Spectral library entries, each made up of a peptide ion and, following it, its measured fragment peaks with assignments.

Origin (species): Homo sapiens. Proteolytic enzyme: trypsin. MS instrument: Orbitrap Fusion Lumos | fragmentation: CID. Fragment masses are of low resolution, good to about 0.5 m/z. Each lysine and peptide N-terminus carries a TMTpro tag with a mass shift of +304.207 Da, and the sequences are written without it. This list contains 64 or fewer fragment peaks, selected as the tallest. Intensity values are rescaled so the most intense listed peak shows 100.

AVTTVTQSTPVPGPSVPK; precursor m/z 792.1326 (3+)
mz:321.11; intensity:2
mz:323.06; intensity:1
mz:379.61; intensity:1
mz:388.55; intensity:2
mz:410.14; intensity:1
mz:416.04; intensity:2
mz:420.10; intensity:11
mz:421.05; intensity:2
mz:430.13; intensity:3
mz:438.10; intensity:7
mz:439.13; intensity:4
mz:451.31; intensity:1
mz:484.30; intensity:2
mz:492.43; intensity:2
mz:493.25; intensity:100; ann:y7++
mz:494.51; intensity:2
mz:503.05; intensity:3
mz:537.73; intensity:5
mz:547.27; intensity:3
mz:548.24; intensity:50; ann:y2
mz:549.24; intensity:7; ann:y2 M+1
mz:566.24; intensity:1
mz:574.39; intensity:2
mz:578.18; intensity:6
mz:579.51; intensity:2
mz:587.65; intensity:1
mz:588.31; intensity:38; ann:b9-H2O++
mz:590.75; intensity:2
mz:591.43; intensity:26; ann:y9++
mz:597.39; intensity:7; ann:b9++
mz:616.31; intensity:1
mz:636.69; intensity:4
mz:641.81; intensity:3; ann:y10++
mz:645.82; intensity:1
mz:647.40; intensity:2
mz:667.46; intensity:1
mz:677.38; intensity:4; ann:b4
mz:685.27; intensity:2
mz:686.25; intensity:3; ann:b11-H2O++
mz:686.96; intensity:1
mz:695.45; intensity:15; ann:b11++
mz:743.90; intensity:1
mz:763.37; intensity:1
mz:772.51; intensity:4; ann:b13++
mz:776.41; intensity:5; ann:b5
mz:780.12; intensity:16
mz:831.46; intensity:5; ann:y5
mz:877.45; intensity:1
mz:904.74; intensity:7
mz:905.45; intensity:7
mz:914.11; intensity:13; ann:b16++
mz:984.48; intensity:2
mz:985.49; intensity:35; ann:y7
mz:986.51; intensity:7; ann:y7 M+1
mz:987.45; intensity:1
mz:1005.54; intensity:3; ann:b7
mz:1092.53; intensity:2
mz:1175.44; intensity:1
mz:1181.58; intensity:12; ann:y9
mz:1182.76; intensity:4; ann:y9 M+1
mz:1193.62; intensity:16; ann:b9
mz:1194.83; intensity:5
mz:1389.73; intensity:37; ann:b11
mz:1390.77; intensity:20; ann:b11 M+1
Match confidence: 99%

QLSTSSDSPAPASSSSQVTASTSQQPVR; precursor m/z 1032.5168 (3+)
mz:371.08; intensity:27; ann:y3
mz:372.03; intensity:7; ann:y3 M+1
mz:499.17; intensity:20; ann:y4
mz:546.28; intensity:7; ann:b2
mz:627.14; intensity:7; ann:y5
mz:628.21; intensity:7
mz:714.35; intensity:28; ann:y6
mz:715.25; intensity:11; ann:y6 M+1
mz:734.28; intensity:6; ann:b4
mz:744.27; intensity:5
mz:815.50; intensity:22
mz:816.67; intensity:6
mz:821.38; intensity:7; ann:b5
mz:825.46; intensity:6; ann:y16++
mz:866.30; intensity:8
mz:891.77; intensity:8
mz:900.82; intensity:8; ann:y18-NH3++ or y18-H2O++
mz:902.39; intensity:42; ann:y8
mz:903.39; intensity:14; ann:y8 M+1
mz:909.21; intensity:19
mz:909.93; intensity:29; ann:y18++
mz:910.66; intensity:6
mz:953.02; intensity:6; ann:b17-H2O++
mz:973.42; intensity:19; ann:y9
mz:974.45; intensity:9; ann:y9 M+1
mz:993.67; intensity:16; ann:y20++
mz:994.28; intensity:8
mz:1003.06; intensity:14
mz:1011.70; intensity:80; ann:b18++
mz:1014.67; intensity:11
mz:1020.70; intensity:26
mz:1021.97; intensity:5
mz:1023.32; intensity:10; ann:b7
mz:1053.06; intensity:10; ann:b19-H2O++
mz:1057.45; intensity:5; ann:y10-NH3
mz:1062.07; intensity:17; ann:b19++
mz:1074.44; intensity:26; ann:y10
mz:1075.42; intensity:19; ann:y10 M+1
mz:1088.58; intensity:52; ann:b20-H2O++
mz:1089.50; intensity:13
mz:1097.63; intensity:22; ann:b20++
mz:1110.46; intensity:20; ann:b8
mz:1111.49; intensity:10; ann:b8 M+1
mz:1141.19; intensity:11; ann:b21++
mz:1173.62; intensity:12; ann:y11
mz:1174.50; intensity:5; ann:y11 M+1
mz:1183.24; intensity:11
mz:1226.19; intensity:8; ann:b23-H2O++
mz:1278.49; intensity:53; ann:b10
mz:1279.40; intensity:35; ann:b10 M+1
mz:1280.36; intensity:9
mz:1281.61; intensity:6
mz:1290.21; intensity:8; ann:b24-H2O++
mz:1299.45; intensity:11; ann:b24++
mz:1345.62; intensity:6
mz:1354.22; intensity:13; ann:b25-H2O++
mz:1355.05; intensity:10
mz:1363.40; intensity:100; ann:b25++
mz:1364.19; intensity:33
mz:1446.73; intensity:13; ann:b12
mz:1447.74; intensity:14; ann:b12 M+1
mz:1448.65; intensity:5
mz:1461.60; intensity:26; ann:b27++
mz:1621.76; intensity:5
Match confidence: 99%

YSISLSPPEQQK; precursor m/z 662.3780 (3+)
mz:305.13; intensity:1
mz:390.16; intensity:2
mz:418.13; intensity:7
mz:425.85; intensity:2
mz:451.15; intensity:13; ann:y1
mz:452.15; intensity:6; ann:y1 M+1
mz:478.21; intensity:4; ann:b6++
mz:506.67; intensity:2
mz:507.42; intensity:4
mz:514.68; intensity:2
mz:515.32; intensity:6
mz:515.96; intensity:100; ann:y6++
mz:517.64; intensity:3
mz:523.65; intensity:2
mz:532.20; intensity:3
mz:548.07; intensity:1
mz:549.17; intensity:2
mz:559.16; intensity:7; ann:y7++
mz:559.97; intensity:5
mz:562.16; intensity:2
mz:579.26; intensity:5; ann:y2
mz:580.23; intensity:12
mz:603.35; intensity:1
mz:615.97; intensity:1
mz:631.03; intensity:10; ann:b9-H2O++
mz:632.26; intensity:2
mz:640.04; intensity:1
mz:644.25; intensity:1
mz:650.45; intensity:4
mz:653.73; intensity:14
mz:656.41; intensity:4
mz:693.31; intensity:6
mz:694.77; intensity:2
mz:744.40; intensity:5
mz:758.95; intensity:1
mz:768.18; intensity:5
mz:792.38; intensity:2
mz:868.39; intensity:4; ann:b5
mz:869.49; intensity:2; ann:b5 M+1
mz:873.50; intensity:6
mz:874.49; intensity:1
mz:891.44; intensity:1
mz:906.45; intensity:8
mz:907.58; intensity:4
mz:933.41; intensity:2; ann:y5
mz:937.41; intensity:1
mz:954.55; intensity:2
mz:955.45; intensity:36; ann:b6
mz:956.44; intensity:15; ann:b6 M+1
mz:957.44; intensity:3
mz:1019.46; intensity:1
mz:1030.42; intensity:2; ann:y6
mz:1031.46; intensity:2
mz:1094.46; intensity:2
mz:1095.54; intensity:2
mz:1149.54; intensity:2; ann:b8
mz:1162.57; intensity:4
mz:1163.60; intensity:8
mz:1164.56; intensity:6
mz:1165.48; intensity:4
mz:1166.45; intensity:5
mz:1167.54; intensity:7
mz:1168.53; intensity:9
mz:1169.82; intensity:10
Match confidence: 99%

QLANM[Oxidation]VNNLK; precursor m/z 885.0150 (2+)
mz:433.13; intensity:3; ann:b1
mz:451.20; intensity:5; ann:y1
mz:546.20; intensity:2
mz:551.08; intensity:1
mz:564.22; intensity:2; ann:y2
mz:617.30; intensity:3; ann:b3
mz:678.30; intensity:1
mz:731.40; intensity:1
mz:732.64; intensity:1
mz:792.44; intensity:3; ann:y4
mz:842.78; intensity:4
mz:844.31; intensity:11
mz:845.52; intensity:1
mz:848.90; intensity:2
mz:852.91; intensity:100
mz:853.85; intensity:5
mz:857.78; intensity:11
mz:858.58; intensity:1
mz:867.32; intensity:4
mz:875.73; intensity:6
mz:876.41; intensity:9
mz:877.28; intensity:1
mz:977.44; intensity:2; ann:b6
mz:1091.47; intensity:1; ann:b7
mz:1152.53; intensity:3; ann:y7
mz:1159.54; intensity:1
mz:1164.43; intensity:2
mz:1205.38; intensity:1
mz:1223.50; intensity:2; ann:y8
mz:1254.51; intensity:1
mz:1318.60; intensity:5; ann:b9
mz:1336.74; intensity:4; ann:y9
mz:1544.79; intensity:1
mz:1550.08; intensity:1
mz:1607.84; intensity:3
mz:1608.93; intensity:2
mz:1610.81; intensity:1
mz:1611.85; intensity:2
mz:1612.82; intensity:2
mz:1613.79; intensity:3
mz:1614.84; intensity:2
Match confidence: 99%